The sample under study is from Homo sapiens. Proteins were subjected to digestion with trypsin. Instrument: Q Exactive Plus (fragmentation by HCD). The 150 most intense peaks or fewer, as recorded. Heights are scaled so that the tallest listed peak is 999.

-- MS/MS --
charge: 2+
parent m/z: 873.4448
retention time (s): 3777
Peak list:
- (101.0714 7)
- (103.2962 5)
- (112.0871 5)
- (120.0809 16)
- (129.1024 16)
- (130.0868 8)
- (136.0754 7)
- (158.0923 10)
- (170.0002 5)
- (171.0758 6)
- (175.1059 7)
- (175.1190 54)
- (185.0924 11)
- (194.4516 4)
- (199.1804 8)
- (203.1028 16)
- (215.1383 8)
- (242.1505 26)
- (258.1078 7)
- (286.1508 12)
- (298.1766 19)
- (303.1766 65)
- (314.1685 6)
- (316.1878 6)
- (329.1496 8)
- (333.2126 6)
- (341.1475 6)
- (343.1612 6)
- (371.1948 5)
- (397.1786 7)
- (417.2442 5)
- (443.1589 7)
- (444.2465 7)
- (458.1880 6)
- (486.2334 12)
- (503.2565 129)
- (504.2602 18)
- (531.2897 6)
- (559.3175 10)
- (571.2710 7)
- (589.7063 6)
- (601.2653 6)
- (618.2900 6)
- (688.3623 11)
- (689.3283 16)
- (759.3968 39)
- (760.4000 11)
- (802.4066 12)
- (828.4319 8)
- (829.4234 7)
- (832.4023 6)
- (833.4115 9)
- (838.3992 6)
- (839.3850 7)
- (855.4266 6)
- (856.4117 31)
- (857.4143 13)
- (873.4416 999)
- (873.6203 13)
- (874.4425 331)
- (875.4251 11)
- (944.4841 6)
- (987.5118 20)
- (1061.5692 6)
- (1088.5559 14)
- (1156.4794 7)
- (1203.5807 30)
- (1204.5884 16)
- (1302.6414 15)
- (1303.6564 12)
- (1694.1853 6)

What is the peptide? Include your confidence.
TTLQVDTLN(+0.98)AELAAER, 0.95

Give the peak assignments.
175.12 -> y1 | 559.32 -> y5 | 688.36 -> y6 | 1088.56 -> y10 | 1203.58 -> y11 | 1302.64 -> y12 | 203.10 -> b2 | 316.19 -> b3 | 444.25 -> b4 | 759.40 -> b7 | 987.51 -> b9 | 158.09 -> y1-NH3 | 286.15 -> y2-H2O | 856.41 -> y8-H2O | 185.09 -> b2-H2O | 298.18 -> b3-H2O | 175.11 -> a2 | 314.17 -> int(AEL) | 343.16 -> int(QVD) | 101.07 -> immonium Q | 112.09 -> immonium R-NH3 | 760.40 -> b7 13C | 857.41 -> y8-H2O 13C | 1204.59 -> y11 13C

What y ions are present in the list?
y1, y5, y6, y10, y11 and y12.